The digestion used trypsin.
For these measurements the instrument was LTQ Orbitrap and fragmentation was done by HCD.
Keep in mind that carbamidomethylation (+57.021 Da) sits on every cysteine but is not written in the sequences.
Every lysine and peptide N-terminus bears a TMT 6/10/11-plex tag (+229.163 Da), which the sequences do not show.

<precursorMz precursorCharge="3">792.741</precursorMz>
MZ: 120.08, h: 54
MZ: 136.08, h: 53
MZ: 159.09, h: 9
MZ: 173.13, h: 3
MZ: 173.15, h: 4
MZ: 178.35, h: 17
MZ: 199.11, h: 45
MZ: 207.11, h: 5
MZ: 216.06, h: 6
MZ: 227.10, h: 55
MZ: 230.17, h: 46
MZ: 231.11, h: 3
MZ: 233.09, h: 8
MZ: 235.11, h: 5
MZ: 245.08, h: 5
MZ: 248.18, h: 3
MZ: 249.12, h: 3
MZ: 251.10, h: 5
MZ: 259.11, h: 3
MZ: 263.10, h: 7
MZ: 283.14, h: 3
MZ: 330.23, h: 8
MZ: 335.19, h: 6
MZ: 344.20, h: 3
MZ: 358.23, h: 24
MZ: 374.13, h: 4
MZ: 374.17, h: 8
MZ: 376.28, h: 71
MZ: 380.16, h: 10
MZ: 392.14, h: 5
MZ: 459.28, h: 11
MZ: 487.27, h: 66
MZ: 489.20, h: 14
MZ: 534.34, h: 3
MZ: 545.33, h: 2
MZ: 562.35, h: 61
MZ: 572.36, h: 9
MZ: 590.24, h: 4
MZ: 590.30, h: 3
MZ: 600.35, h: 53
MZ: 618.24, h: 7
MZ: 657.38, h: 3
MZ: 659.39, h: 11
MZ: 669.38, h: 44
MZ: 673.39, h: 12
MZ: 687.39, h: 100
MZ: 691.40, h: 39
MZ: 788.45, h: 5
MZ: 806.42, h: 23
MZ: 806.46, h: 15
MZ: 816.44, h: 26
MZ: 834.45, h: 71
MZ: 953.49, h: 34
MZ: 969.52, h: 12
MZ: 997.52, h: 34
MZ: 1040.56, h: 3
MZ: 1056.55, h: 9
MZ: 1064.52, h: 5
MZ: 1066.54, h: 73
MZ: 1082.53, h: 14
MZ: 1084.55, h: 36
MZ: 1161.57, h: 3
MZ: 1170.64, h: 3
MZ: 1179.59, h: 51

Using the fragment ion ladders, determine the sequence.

Precursor m/z 792.741 at 3+ works out to 2375.201 Da neutral mass.

The y ions, taken from the C-terminus, build up from water plus a proton (19.018):
y1 376.28: +357.26 = K(+229.16)
y2 562.35: +186.07 = W
y3 691.40: +129.05 = E
y4 806.42: +115.02 = D
y5 953.49: +147.07 = F
y6 1082.53: +129.04 = E
y7 1179.59: +97.06 = P
The gap from the last y ion to the whole peptide (MH+) is 1196.62, which corresponds to a gap of unknown composition

b-ion series, N-terminus onward, starting at 1.007 (a proton):
b1 358.23: +357.22 = Q with the terminal +229.16
b2 487.27: +129.04 = E
b3 600.35: +113.08 = L/I
b4 687.39: +87.04 = S
b5 834.45: +147.06 = F
b6 997.52: +163.07 = Y
b7 1084.55: +87.03 = S

Between the cleavages of b 1084.55 and y 1179.59, by the precursor mass: 113.08 = L/I

The spectrum is assigned to QELSFYSIPEFDEWK, calculated mass 2375.209 Da. The steps do not tell L from I, so the letters chosen there are not shown by the ladders.

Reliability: firm
Assigned peaks: y1 (376.28), y2 (562.35), y3 (691.40), y4 (806.42), y5 (953.49), y6 (1082.53), y7 (1179.59), y7²⁺ (590.30), b1 (358.23), b2 (487.27), b3 (600.35), b4 (687.39), b5 (834.45), b6 (997.52), b7 (1084.55), y2-NH3 (545.33), y3-H2O (673.39), y6-H2O (1064.52), y7-H2O (1161.57), b4-H2O (669.38), b5-H2O (816.44), b7-H2O (1066.54), a1 (330.23), a2 (459.28), a3 (572.36), a4 (659.39), a5 (806.46), a6 (969.52), a7 (1056.55), internal PE-CO (199.11), internal SF-CO (207.11), internal PE (227.10), internal YS-H2O (233.09), internal SF (235.11), internal DE (245.08), internal YS (251.10), internal FD (263.10), internal EFD-H2O (374.13), internal PEF (374.17), internal EFD (392.14), internal PEFD (489.20), internal PEFDE (618.24), immonium F (120.08), immonium Y (136.08), immonium W (159.09), intact tag (230.17)